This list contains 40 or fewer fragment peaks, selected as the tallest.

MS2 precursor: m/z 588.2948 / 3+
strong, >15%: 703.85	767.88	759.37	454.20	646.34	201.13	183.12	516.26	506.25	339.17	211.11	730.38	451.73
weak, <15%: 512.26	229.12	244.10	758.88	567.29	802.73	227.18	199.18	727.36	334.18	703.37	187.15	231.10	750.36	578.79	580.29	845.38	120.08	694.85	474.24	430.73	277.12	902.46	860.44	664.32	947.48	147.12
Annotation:
147.12	y1
703.37	y6
902.46	y8
451.73	y8++
516.26	y9++
646.34	y11++
703.85	y12++
767.88	y13++
512.26	y13+++
229.12	b2
694.85	y12-H2O++
758.88	y13-H2O++
759.37	y13-NH3++
211.11	b2-H2O
339.17	b3-H2O
454.20	b4-H2O
201.13	a2
120.08	imm. F
Match: EVQDLFEAQGN(deam)DRLK
Confidence in the match: moderate, 80%
Not ruled out: EVQDLFEAQ(deam)GNDRLK - very low, 15%
Taxon: Homo sapiens
Neutral mass: 1761.863 Da

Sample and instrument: The origin of the sample is Homo sapiens. The protein sample was treated with trypsin for digestion. Fragmented by HCD.